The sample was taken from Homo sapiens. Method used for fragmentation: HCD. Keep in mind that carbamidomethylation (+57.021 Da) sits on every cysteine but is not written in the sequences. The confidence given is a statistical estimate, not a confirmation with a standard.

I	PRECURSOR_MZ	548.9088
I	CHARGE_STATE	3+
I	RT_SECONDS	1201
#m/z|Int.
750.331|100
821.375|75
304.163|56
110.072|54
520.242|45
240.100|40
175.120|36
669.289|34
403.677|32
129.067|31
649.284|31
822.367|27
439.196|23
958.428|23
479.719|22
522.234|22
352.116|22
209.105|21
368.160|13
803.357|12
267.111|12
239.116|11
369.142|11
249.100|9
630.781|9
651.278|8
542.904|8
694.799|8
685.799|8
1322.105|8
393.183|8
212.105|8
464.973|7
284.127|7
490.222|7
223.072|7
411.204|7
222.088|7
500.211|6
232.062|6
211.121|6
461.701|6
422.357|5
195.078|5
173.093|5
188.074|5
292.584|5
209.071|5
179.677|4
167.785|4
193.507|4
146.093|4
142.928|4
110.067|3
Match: QQEATEHATESEER
ID confidence: 0.99
PTMs: none
Theoretical neutral mass: 1643.7023 Da
Precursor mass error: +1.4 ppm
Matched intensity: 73%
Bonds covered: 8 of 13
Source protein: EMILIN-1 (EMILIN1, Q9Y6C2)
Protein's organism: Homo sapiens
Measured neutral mass: 1643.705 Da
Residues whose order the peaks leave open: E3-E6, S11-E12
Peak labels:
110.072	imm H
173.093	AT internal
175.120	y1
209.105	HA internal
239.116	b2-H2O
240.100	b2-NH3
249.100	EH-H2O internal
267.111	EH internal
304.163	y2
368.160	b3-H2O
369.142	b3-NH3
403.677	b7-H2O++
439.196	b4-H2O
479.719	y8++
520.242	y4
542.904	prec-H2O+++
649.284	y5
669.289	b6-H2O
685.799	y12-H2O++
694.799	y12++
750.331	y6
803.357	y7-H2O
821.375	y7
958.428	y8